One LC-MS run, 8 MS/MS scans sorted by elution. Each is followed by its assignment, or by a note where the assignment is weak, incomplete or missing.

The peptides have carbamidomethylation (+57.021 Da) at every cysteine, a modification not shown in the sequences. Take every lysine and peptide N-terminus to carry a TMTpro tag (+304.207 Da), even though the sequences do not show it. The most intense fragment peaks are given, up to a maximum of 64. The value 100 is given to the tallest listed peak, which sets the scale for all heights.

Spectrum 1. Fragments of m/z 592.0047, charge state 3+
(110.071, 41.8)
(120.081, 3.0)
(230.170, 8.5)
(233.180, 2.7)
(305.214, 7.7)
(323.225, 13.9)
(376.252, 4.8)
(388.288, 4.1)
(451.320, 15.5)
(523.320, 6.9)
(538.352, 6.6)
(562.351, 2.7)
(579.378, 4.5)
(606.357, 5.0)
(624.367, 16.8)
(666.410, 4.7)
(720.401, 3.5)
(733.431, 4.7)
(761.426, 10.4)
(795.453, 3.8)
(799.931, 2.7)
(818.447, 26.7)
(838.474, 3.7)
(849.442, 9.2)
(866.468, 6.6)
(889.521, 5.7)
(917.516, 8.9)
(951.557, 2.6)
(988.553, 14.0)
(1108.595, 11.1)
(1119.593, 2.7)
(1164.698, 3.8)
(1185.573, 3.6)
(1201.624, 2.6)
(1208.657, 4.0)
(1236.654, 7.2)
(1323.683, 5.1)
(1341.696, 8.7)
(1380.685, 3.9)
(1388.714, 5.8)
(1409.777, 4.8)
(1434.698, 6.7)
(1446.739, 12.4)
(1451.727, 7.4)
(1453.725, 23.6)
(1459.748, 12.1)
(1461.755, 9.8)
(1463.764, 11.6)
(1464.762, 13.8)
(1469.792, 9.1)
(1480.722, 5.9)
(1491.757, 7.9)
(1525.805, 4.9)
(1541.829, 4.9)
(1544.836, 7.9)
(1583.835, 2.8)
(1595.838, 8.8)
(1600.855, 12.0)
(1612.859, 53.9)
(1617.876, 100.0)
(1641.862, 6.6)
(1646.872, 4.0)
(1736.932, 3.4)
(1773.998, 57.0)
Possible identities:
1. FREEIEQSK (confidence 90%)
Modified residues: only the fixed ones | Intensity explained: 21%
Annotated peaks:
120.081 → Imm-F
305.214 → cleaved tag
451.320 → y1
538.352 → y2
666.410 → y3
720.401 → b3-NH3
795.453 → y4
838.474 → a4
849.442 → b4-NH3
866.468 → b4
1108.595 → b6
1208.657 → a7
1236.654 → b7
1323.683 → b8
1773.998 → p

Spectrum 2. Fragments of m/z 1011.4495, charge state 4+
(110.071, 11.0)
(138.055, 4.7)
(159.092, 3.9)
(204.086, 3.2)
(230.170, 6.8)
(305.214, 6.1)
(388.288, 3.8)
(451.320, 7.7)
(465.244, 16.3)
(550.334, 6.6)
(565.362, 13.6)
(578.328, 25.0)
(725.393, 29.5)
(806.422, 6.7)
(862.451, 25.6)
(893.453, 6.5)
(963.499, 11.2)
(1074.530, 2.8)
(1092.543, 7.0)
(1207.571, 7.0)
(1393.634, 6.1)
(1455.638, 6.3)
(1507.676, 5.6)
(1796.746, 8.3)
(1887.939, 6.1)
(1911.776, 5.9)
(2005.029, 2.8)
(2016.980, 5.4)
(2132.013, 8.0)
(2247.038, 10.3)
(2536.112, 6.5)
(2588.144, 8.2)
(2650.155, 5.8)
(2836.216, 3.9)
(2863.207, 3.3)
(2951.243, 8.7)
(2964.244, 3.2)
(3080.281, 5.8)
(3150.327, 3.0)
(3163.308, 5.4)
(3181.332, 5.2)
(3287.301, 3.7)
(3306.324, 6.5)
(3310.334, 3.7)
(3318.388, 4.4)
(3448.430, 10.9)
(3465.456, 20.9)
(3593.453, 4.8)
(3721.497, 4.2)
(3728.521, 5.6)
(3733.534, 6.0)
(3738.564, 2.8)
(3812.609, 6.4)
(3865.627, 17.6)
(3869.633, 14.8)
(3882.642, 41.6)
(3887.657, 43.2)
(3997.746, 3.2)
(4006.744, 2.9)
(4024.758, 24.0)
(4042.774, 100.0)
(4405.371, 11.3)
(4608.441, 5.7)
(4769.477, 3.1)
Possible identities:
1. CIPMSWTCDKEDDCENGEDETHCNK (confidence 99%)
Modified residues: only the fixed ones | Intensity explained: 66%
Annotated peaks:
110.071 → Imm-H
159.092 → Imm-W
305.214 → cleaved tag
451.320 → y1
465.244 → b1
550.334 → a2
565.362 → y2
578.328 → b2
725.393 → y3
806.422 → b4
862.451 → y4
893.453 → b5
963.499 → y5
1074.530 → y6-H2O
1092.543 → y6
1207.571 → y7
1393.634 → y9
1455.638 → b9
1507.676 → y10
1796.746 → y12
1887.939 → b10
1911.776 → y13
2016.980 → b11
2132.013 → b12
2247.038 → b13
2536.112 → b15
2588.144 → y16
2650.155 → b16
2836.216 → b18
2863.207 → y18
2951.243 → b19
2964.244 → y19
3080.281 → b20
3150.327 → y20
3163.308 → b21-H2O
3181.332 → b21
3318.388 → b22
3448.430 → y23-NH3
3465.456 → y23
4042.774 → p

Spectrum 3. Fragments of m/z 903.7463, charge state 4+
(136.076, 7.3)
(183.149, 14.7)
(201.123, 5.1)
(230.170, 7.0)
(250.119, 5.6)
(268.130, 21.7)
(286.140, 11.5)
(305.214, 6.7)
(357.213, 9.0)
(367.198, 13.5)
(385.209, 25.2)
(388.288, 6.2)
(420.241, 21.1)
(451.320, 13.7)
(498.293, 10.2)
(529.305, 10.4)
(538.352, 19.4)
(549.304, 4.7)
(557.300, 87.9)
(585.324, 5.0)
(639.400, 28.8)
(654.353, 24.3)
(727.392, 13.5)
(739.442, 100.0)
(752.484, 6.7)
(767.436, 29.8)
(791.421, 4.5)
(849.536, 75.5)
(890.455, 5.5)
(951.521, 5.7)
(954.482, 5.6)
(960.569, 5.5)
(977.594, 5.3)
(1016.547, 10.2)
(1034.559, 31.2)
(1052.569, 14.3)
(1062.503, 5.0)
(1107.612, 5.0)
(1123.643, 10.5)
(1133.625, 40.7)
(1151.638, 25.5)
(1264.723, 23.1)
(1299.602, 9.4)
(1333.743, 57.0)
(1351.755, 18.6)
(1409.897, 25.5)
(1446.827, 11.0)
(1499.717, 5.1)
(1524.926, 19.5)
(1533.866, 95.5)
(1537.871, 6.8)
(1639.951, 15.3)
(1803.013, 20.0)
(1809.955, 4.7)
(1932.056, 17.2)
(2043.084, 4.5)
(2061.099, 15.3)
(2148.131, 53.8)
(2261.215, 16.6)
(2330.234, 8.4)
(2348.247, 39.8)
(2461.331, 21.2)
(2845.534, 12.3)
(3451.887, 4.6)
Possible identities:
1. DHPIPSTVISISEEYDDKQPLTSK (confidence 99%)
Modified residues: only the fixed ones | Intensity explained: 90%
Annotated peaks:
136.076 → Imm-Y
201.123 → internal TV
268.130 → internal PST-H2O
286.140 → internal PST
305.214 → cleaved tag
385.209 → internal PSTV
420.241 → b1
451.320 → y1
498.293 → internal PSTVI
529.305 → a2
538.352 → y2
557.300 → b2
585.324 → internal PSTVIS
639.400 → y3
654.353 → b3
739.442 → a4
752.484 → y4
767.436 → b4
791.421 → internal DDKQ
849.536 → y5
951.521 → b6
960.569 → y6-NH3
977.594 → y6
1034.559 → b7-H2O
1052.569 → b7
1123.643 → a8
1133.625 → b8-H2O
1151.638 → b8
1264.723 → b9
1333.743 → b10-H2O
1351.755 → b10
1409.897 → y7
1446.827 → b11-H2O
1524.926 → y8
1533.866 → b12-H2O
1639.951 → y9
1803.013 → y10
1809.955 → b14
1932.056 → y11
2043.084 → y12-H2O
2061.099 → y12
2148.131 → y13
2261.215 → y14
2330.234 → y15-H2O
2348.247 → y15
2461.331 → y16
2845.534 → y20

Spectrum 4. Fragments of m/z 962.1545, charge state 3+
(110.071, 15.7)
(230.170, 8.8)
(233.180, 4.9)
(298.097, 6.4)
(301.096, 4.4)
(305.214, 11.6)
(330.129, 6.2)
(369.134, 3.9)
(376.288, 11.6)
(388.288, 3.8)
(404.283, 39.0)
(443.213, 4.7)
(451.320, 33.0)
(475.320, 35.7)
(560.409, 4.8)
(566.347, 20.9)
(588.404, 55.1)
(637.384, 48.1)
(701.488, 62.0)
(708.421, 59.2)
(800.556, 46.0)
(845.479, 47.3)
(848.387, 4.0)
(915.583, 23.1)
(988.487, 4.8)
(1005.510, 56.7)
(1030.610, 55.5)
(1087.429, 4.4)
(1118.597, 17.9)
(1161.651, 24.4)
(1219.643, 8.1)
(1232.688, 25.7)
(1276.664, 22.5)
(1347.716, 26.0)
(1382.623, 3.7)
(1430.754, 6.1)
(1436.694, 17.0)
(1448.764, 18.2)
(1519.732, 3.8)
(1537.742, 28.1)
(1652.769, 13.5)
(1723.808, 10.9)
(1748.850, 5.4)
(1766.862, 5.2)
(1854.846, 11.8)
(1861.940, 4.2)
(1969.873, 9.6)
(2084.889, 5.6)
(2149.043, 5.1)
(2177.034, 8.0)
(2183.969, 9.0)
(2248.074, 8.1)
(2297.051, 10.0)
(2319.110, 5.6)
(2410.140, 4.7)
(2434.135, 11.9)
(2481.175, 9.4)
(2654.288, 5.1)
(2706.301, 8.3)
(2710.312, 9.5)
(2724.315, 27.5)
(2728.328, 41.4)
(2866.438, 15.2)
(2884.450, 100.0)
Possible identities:
1. VAILVDDMADTCGTICHAADK (confidence 99%)
Modified residues: only the fixed ones | Intensity explained: 89%
Annotated peaks:
110.071 → Imm-H
298.097 → internal CH
305.214 → cleaved tag
330.129 → internal VDD
369.134 → internal CHA
376.288 → a1
404.283 → b1
443.213 → internal LVDD
451.320 → y1
475.320 → b2
560.409 → a3
566.347 → y2
588.404 → b3
637.384 → y3
701.488 → b4
708.421 → y4
800.556 → b5
845.479 → y5
915.583 → b6
988.487 → y6-NH3
1005.510 → y6
1030.610 → b7
1118.597 → y7
1161.651 → b8
1219.643 → y8
1232.688 → b9
1276.664 → y9
1347.716 → b10
1430.754 → b11-H2O
1436.694 → y10
1448.764 → b11
1519.732 → y11-H2O
1537.742 → y11
1652.769 → y12
1723.808 → y13
1748.850 → b14-H2O
1766.862 → b14
1854.846 → y14
1861.940 → b15-H2O
1969.873 → y15
2084.889 → y16
2149.043 → a17
2177.034 → b17
2183.969 → y17
2248.074 → b18
2297.051 → y18
2319.110 → b19
2410.140 → y19
2434.135 → b20
2481.175 → y20
2884.450 → p

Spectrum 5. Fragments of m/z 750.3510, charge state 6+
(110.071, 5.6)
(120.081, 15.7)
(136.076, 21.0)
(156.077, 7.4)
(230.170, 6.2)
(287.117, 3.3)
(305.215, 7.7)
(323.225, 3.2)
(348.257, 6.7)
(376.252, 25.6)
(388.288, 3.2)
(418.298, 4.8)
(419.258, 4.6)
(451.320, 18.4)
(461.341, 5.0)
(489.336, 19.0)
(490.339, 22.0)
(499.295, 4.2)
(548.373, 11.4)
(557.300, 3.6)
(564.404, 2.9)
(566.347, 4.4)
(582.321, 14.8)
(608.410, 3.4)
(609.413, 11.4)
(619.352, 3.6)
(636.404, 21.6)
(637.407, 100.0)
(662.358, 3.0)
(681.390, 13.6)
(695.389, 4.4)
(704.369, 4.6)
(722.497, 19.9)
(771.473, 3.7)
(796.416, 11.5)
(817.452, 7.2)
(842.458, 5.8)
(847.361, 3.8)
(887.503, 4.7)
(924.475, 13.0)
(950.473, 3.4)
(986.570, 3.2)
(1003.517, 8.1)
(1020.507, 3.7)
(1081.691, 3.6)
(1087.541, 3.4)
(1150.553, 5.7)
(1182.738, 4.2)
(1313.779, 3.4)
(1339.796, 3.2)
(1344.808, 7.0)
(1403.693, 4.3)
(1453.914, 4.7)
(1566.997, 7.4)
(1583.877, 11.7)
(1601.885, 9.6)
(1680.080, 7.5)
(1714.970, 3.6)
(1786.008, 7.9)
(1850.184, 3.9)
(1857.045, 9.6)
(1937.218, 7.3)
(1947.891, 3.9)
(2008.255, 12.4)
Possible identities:
1. HDFIGEFTSTFQEMQEGTANPGQEM[Oxidation]QWDCINPK (confidence 30%)
2. HDFIGEFTSTFQEM[Oxidation]QEGTANPGQEMQWDCINPK (confidence 30%)
Positional isomers that this scan does not fully resolve.
Annotated peaks (top candidate):
110.071 → Imm-H
120.081 → Imm-F
305.215 → cleaved tag
451.320 → y1
548.373 → y2
557.300 → b2
704.369 → b3
817.452 → b4
1003.517 → b6

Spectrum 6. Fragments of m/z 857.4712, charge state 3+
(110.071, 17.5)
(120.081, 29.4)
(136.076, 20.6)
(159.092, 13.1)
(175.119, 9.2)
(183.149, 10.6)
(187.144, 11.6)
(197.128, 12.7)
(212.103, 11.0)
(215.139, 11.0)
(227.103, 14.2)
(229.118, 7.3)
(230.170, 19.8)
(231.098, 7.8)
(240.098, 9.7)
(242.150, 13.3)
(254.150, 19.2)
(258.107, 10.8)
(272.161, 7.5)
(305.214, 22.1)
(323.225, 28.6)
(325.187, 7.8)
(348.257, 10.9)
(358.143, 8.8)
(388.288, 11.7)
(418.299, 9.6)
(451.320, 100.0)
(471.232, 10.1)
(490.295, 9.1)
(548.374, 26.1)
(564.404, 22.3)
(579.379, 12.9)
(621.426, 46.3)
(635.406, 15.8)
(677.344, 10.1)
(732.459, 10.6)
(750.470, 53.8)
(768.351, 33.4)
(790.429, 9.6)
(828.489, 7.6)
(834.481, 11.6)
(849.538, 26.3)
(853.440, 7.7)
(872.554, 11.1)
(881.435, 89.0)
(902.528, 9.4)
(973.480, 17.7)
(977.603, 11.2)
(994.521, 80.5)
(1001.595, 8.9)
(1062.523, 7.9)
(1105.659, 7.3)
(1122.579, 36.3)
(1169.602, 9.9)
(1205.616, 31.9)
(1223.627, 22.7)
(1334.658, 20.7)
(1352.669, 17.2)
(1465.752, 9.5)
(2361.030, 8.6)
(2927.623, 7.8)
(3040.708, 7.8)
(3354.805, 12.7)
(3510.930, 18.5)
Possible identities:
1. DTSCLLQTELQQVEGLK (confidence 99%)
Modified residues: only the fixed ones | Intensity explained: 56%
Annotated peaks:
229.118 → internal VE
231.098 → internal TE
242.150 → internal LQ
305.214 → cleaved tag
451.320 → y1
564.404 → y2
621.426 → y3
732.459 → y4-H2O
750.470 → y4
768.351 → b4
849.538 → y5
853.440 → a5
881.435 → b5
977.603 → y6
994.521 → b6
1105.659 → y7
1122.579 → b7
1205.616 → b8-H2O
1223.627 → b8
1334.658 → b9-H2O
1352.669 → b9
1465.752 → b10

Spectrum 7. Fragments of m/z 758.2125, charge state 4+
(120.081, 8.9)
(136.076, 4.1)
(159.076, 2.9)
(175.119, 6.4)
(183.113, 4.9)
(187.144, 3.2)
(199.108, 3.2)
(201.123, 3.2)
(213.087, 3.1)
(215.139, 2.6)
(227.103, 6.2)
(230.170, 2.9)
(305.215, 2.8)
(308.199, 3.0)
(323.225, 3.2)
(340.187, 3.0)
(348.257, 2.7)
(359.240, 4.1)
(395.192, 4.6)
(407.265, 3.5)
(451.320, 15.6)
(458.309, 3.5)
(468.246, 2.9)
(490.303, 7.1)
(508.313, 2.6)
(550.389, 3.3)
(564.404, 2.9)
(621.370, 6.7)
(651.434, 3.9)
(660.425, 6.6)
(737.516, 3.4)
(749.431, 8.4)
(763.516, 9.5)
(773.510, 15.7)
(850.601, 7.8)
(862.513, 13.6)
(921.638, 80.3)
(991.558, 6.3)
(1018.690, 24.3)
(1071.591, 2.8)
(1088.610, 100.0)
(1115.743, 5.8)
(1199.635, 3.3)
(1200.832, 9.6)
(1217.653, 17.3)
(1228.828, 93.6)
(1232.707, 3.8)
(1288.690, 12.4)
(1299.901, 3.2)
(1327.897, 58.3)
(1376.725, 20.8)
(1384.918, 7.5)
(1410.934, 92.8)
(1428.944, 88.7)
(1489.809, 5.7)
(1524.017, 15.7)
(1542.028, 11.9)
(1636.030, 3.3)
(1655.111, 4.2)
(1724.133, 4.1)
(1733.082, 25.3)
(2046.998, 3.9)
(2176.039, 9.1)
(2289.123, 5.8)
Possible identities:
1. KLAPPLVTLLSAEPELQYVALR (confidence 99%)
Modified residues: only the fixed ones | Intensity explained: 81%
Annotated peaks:
136.076 → Imm-Y
159.076 → internal SA
175.119 → y1
183.113 → internal VT-H2O
187.144 → internal TL-CO
199.108 → internal EP-CO
201.123 → internal VT
215.139 → internal TL
227.103 → internal EP
305.215 → cleaved tag
308.199 → internal PPL
340.187 → internal PEL
359.240 → y3
407.265 → internal PPLV
458.309 → y4
468.246 → internal PELQ
508.313 → internal PPLVT
621.370 → y5
737.516 → b1
749.431 → y6
850.601 → b2
862.513 → y7
921.638 → b3
991.558 → y8
1018.690 → b4
1071.591 → y9-NH3
1088.610 → y9
1115.743 → b5
1199.635 → y10-H2O
1200.832 → a6
1217.653 → y10
1228.828 → b6
1288.690 → y11
1299.901 → a7
1327.897 → b7
1410.934 → b8-H2O
1428.944 → b8
1524.017 → b9-H2O
1542.028 → b9
1655.111 → b10
1724.133 → b11-H2O

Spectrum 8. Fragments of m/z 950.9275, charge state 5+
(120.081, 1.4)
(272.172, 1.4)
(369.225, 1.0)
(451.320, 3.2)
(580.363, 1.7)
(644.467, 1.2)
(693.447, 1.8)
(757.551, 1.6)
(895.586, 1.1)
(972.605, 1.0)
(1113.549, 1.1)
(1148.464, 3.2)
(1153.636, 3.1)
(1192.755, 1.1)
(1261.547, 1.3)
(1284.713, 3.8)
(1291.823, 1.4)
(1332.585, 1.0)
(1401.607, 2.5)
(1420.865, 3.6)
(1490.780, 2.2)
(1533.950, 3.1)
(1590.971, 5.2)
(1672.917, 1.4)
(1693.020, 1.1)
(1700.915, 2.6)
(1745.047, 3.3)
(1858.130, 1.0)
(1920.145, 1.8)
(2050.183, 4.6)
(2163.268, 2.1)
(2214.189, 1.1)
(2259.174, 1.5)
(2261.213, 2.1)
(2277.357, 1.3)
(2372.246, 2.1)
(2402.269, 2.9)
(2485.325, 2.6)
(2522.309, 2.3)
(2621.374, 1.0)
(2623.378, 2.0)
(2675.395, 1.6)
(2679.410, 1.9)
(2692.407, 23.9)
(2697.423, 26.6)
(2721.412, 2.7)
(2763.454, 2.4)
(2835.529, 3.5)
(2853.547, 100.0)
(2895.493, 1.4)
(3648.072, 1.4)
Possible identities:
1. TGKPLSVELGPGIMGAIFDGIQRPLSDISSQTQSIYIPR (confidence 90%)
Modified residues: only the fixed ones | Intensity explained: 9%
Annotated peaks:
120.081 → Imm-F
272.172 → y2
895.586 → b3
1192.755 → b6
1291.823 → b7
1420.865 → b8
1533.950 → b9
1590.971 → b10
1745.047 → b12
1858.130 → b13

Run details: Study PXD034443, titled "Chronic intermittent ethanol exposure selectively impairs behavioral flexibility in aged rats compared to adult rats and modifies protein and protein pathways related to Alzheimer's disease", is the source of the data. The sample was sourced from Rattus norvegicus. Sample conditions: material: hippocampus; time: young adult (8 weeks old at start); tmt mix: ethanol gavage and water gavage rats; fraction: 23. Enzymatic digestion was performed using trypsin. The mass spectrometer used for acquisition was Q Exactive HF.